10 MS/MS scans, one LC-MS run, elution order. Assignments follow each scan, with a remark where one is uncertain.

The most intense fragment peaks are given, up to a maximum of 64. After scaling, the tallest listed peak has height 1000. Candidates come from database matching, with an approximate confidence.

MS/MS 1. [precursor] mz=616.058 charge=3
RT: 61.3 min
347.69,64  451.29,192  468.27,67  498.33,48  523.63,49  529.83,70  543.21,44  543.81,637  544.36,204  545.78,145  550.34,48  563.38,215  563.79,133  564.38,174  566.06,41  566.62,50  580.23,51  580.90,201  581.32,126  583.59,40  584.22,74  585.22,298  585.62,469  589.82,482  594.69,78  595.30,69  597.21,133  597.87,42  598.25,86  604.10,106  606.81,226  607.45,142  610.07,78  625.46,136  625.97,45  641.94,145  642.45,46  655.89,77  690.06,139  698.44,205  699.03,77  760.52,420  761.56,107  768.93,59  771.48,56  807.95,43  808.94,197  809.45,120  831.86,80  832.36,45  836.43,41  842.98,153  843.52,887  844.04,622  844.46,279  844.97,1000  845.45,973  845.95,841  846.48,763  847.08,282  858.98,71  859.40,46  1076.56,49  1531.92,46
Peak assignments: 451.29: y1+ +K[+304.2071] | 760.52: y4+ +PVL | 625.46: y6++ +GK[+304.2071] | 468.27: b1+ +[+304.2071]-Y | 543.81: b4++ +EGK[+304.2071] | 641.94: b6++ +PV | 698.44: b7++ +L | 597.21: b2+ or y5++ | 610.07: parent-H2O+++ | 761.56: y4+ isotope
Peptide: [+304.2071]-YEGK[+304.2071]PVLK[+304.2071] (very likely)

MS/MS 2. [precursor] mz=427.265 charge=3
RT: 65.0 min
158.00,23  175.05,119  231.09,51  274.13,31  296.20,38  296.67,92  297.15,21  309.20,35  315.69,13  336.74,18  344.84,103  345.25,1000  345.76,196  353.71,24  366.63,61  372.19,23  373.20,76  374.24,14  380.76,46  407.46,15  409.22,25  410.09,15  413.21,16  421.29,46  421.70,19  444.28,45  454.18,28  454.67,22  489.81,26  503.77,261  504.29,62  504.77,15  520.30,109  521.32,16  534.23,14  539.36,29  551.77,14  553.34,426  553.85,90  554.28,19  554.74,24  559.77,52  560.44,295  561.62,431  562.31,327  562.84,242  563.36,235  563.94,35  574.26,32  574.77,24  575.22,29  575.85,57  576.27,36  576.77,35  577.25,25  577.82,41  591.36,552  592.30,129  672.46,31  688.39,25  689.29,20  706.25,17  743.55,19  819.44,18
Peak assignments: 175.05: y1+ +R | 274.13: y2+ +V | 373.20: y3+ +V | 520.30: y4+ +F | 591.36: y5+ +A | 296.67: y5++ | 353.71: y6++ +D | 345.25: b3++ +[+304.2071]-RLD | 380.76: b4++ +A | 503.77: b6++ +FV | 553.34: b7++ +V | 344.84: y6-H2O++ | 672.46: b3-NH3+ | 374.24: y3+ isotope | 521.32: y4+ isotope | 592.30: y5+ isotope
Peptide: [+304.2071]-RLDAFVVR (near certain)

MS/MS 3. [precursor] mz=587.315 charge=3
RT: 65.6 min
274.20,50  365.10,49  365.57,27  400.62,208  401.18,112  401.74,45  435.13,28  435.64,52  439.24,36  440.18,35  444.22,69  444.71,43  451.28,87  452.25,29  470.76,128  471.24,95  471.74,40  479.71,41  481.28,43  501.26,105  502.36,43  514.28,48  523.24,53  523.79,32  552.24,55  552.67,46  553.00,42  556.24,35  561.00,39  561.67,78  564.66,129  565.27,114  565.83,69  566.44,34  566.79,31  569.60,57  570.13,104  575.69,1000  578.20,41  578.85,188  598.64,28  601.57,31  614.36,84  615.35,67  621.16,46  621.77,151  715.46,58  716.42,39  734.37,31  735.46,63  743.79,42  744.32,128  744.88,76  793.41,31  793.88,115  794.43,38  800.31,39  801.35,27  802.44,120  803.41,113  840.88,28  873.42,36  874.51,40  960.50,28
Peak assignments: 274.20: y2+ +VR | 501.26: y4+ +NL | 614.36: y5+ +L | 715.46: y6+ +T | 802.44: y7+ +S | 873.42: y8+ +A | 960.50: y9+ +S | 800.31: b4+ | 400.62: b4++ | 479.71: b6++ +SA | 523.24: b7++ +S | 744.32: b11++ | 793.88: b12++ +V | 470.76: b6-H2O++ | 621.77: b9-H2O++ or b9-NH3++ | 502.36: y4+ isotope
Peptide: [+304.2071]-M[+15.9949]YNASASTLNLVR (very likely)

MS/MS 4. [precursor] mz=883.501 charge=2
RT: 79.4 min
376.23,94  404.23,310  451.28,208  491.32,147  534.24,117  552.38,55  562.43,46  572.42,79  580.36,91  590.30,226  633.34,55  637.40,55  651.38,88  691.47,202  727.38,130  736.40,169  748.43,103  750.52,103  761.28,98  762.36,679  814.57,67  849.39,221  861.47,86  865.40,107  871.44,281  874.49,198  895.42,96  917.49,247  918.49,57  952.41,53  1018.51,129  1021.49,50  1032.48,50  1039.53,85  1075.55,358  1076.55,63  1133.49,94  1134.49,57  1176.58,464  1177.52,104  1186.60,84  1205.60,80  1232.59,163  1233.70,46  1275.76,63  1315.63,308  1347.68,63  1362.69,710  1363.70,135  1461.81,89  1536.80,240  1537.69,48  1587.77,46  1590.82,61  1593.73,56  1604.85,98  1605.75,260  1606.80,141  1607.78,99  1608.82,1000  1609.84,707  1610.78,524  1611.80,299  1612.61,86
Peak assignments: 451.28: y1+ +K[+304.2071] | 580.36: y2+ +E | 727.38: y3+ +F | 814.57: y4+ +S | 871.44: y5+ +G | 1018.51: y6+ +F | 1075.55: y7+ +G | 1176.58: y8+ +T | 1275.76: y9+ +V | 1362.69: y10+ +S | 404.23: b1+ +[+304.2071]-V | 491.32: b2+ +S | 590.30: b3+ +V | 691.47: b4+ +T | 748.43: b5+ +G | 895.42: b6+ +F | 952.41: b7+ +G | 1039.53: b8+ +S | 1186.60: b9+ +F | 1315.63: b10+ +E | 572.42: b3-H2O+ | 1021.49: b8-H2O+ | 376.23: a1+ | 874.49: parent-H2O++ | 1076.55: y7+ isotope | 1177.52: y8+ isotope | 1363.70: y10+ isotope
Peptide: [+304.2071]-VSVTGFGSFEK[+304.2071] (near certain)

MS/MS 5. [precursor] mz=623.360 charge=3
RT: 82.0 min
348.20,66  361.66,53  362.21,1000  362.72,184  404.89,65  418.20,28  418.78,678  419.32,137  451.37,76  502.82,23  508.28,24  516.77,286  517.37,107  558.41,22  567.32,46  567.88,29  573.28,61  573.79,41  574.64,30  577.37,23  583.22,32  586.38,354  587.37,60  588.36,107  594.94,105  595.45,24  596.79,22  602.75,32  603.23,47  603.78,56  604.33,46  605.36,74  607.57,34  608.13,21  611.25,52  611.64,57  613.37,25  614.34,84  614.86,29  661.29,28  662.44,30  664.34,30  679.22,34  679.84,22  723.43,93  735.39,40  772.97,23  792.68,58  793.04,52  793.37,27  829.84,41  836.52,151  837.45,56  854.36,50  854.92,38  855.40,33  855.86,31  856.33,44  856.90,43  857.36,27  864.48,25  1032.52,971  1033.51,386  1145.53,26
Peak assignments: 577.37: y5+ | 664.34: y6+ +S | 735.39: y7+ +A | 864.48: y8+ +E | 1032.52: y10+ +PA | 516.77: y10++ | 1145.53: y11+ +I | 573.28: y11++ | 586.38: b3+ +[+304.2071]-APL | 723.43: b4+ +H | 362.21: b4++ | 836.52: b5+ +I | 418.78: b5++ | 502.82: b7++ +PA | 348.20: a1+ | 587.37: b3+ isotope | 837.45: b5+ isotope | 1033.51: y10+ isotope
Peptide: [+304.2071]-APLHIPAEASAFLAR (near certain)

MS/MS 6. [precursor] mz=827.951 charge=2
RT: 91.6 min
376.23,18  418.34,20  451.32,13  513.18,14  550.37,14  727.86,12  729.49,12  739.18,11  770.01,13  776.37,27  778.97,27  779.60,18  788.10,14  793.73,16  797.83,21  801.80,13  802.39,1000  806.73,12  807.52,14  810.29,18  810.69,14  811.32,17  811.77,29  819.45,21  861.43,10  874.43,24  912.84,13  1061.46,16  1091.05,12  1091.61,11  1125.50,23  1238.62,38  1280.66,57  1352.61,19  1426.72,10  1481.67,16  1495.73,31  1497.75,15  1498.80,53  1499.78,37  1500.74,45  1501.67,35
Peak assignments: 418.34: b1+ +[+304.2071]-L
Peptide: [+304.2071]-LLETVAEYAGER (toss-up)

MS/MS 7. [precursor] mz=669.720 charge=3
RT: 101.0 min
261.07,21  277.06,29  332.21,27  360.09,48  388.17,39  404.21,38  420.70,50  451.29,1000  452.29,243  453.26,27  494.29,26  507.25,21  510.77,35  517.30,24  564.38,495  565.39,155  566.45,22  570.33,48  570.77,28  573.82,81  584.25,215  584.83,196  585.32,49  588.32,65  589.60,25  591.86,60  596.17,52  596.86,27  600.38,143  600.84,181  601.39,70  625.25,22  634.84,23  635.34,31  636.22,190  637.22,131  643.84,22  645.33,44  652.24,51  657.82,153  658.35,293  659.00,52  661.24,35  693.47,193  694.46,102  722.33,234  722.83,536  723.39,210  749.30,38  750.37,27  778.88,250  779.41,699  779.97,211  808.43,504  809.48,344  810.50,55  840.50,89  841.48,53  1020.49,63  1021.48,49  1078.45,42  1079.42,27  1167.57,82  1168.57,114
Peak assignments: 451.29: y1+ +K[+304.2071] | 564.38: y2+ +L | 693.47: y3+ +E | 840.50: y4+ +F | 420.70: y4++ | 494.29: y5++ +F | 600.38: y7++ +PD | 404.21: b1+ +[+304.2071]-V | 517.30: b2+ +L | 588.32: b3+ +A | 645.33: b4+ +G | 808.43: b5+ +Y | 1020.49: b7+ +PD | 510.77: b7++ | 1167.57: b8+ +F | 584.25: b8++ | 658.35: b9++ +F | 722.83: b10++ +E | 779.41: b11++ +L | 570.33: b3-H2O+ | 452.29: y1+ isotope | 565.39: y2+ isotope | 694.46: y3+ isotope | 841.48: y4+ isotope | 1021.48: b7+ isotope
Peptide: [+304.2071]-VLAGYPDFFELK[+304.2071] (near certain)

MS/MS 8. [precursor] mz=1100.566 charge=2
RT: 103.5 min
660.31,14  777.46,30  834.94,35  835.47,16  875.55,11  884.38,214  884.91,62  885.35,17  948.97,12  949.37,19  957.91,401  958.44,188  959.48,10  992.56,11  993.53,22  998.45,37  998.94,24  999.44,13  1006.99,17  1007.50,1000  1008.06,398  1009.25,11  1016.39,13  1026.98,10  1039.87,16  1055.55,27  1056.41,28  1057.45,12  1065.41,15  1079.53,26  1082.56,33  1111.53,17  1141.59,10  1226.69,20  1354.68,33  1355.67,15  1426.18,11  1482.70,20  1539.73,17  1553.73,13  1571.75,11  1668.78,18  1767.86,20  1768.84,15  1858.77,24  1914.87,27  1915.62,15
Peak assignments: 998.45: b6+ | 1226.69: b8+ +LD | 1354.68: b10+ +GA | 1482.70: b11+ +Q | 1553.73: b12+ +A | 1668.78: b13+ +D | 1767.86: b14+ +V | 884.38: b14++ | 1914.87: b15+ +F | 1355.67: b10+ isotope | 1768.84: b14+ isotope
Peptide: [+304.2071]-FDNGFILDGAQADVFVPA (near certain)

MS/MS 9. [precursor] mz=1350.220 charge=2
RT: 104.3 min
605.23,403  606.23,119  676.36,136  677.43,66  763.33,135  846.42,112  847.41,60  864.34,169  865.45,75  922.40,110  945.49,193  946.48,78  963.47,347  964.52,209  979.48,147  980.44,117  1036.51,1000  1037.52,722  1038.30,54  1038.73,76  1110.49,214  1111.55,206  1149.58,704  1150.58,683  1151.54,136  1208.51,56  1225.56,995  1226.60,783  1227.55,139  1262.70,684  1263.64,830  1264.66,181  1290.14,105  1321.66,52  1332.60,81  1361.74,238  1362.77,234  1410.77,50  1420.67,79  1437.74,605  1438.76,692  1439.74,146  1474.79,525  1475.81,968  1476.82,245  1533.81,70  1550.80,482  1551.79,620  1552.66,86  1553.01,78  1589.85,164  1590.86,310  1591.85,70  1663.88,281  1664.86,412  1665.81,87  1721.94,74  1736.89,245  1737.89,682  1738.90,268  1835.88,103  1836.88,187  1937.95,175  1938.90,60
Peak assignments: 865.45: y9+ | 922.40: y10+ +G | 979.48: y11+ +G | 1036.51: y12+ +G | 1149.58: y13+ +L | 1262.70: y14+ +I | 1361.74: y15+ +V | 1474.79: y16+ +L | 1589.85: y17+ +D | 1736.89: y18+ +F | 1835.88: y19+ +V | 605.23: b3+ +[+304.2071]-AND | 676.36: b4+ +A | 763.33: b5+ +S | 864.34: b6+ +T | 963.47: b7+ +V | 1110.49: b8+ +F | 1225.56: b9+ +D | 1437.74: b11+ +LV | 1550.80: b12+ +I | 1663.88: b13+ +L | 846.42: b6-H2O+ | 945.49: b7-H2O+ | 1208.51: b9-NH3+ | 1321.66: b10-NH3+ | 1420.67: b11-NH3+ | 1533.81: b12-NH3+ | 606.23: b3+ isotope | 677.43: b4+ isotope | 964.52: b7+ isotope | 980.44: y11+ isotope | 1037.52: y12+ isotope | 1226.60: b9+ isotope | 1362.77: y15+ isotope
Peptide: [+304.2071]-ANDASTVFDLVILGGGSGGYAAALR (near certain)

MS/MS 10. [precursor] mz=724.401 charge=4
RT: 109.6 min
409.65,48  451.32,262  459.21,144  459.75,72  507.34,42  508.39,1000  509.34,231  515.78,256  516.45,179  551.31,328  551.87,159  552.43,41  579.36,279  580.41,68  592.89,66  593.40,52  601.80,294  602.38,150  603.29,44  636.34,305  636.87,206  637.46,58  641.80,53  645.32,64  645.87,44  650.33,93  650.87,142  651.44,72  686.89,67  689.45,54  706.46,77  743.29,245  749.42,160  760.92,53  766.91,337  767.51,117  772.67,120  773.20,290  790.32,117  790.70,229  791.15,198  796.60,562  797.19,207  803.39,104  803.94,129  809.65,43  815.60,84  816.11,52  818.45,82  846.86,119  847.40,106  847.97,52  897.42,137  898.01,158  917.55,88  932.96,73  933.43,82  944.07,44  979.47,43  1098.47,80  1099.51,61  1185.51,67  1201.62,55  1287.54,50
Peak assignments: 451.32: y1+ +K[+304.2071] | 508.39: y2+ +G | 579.36: y3+ +A | 650.33: y4+ +A | 846.86: y14++ | 897.42: y15++ +T | 933.43: y16++ +A | 818.45: b5+ | 917.55: b6+ +V | 551.31: b8++ +LA | 979.47: b16-H2O++ | 803.39: y13++ or y6-NH3+ | 509.34: y2+ isotope | 580.41: y3+ isotope
Peptide: [+304.2071]-EEALAVLATSDDDLLDVVAAAGK[+304.2071] (very likely)

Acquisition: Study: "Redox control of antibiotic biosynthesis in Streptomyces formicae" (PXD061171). The sample originates from Streptomyces formicae. Experimental condition: material: whole-cell biomass; medium: SFM agar; time: 5 days growth. The protease here was trypsin. Setup: Orbitrap Eclipse, CID. Fragment masses are of low resolution, good to about 0.5 m/z.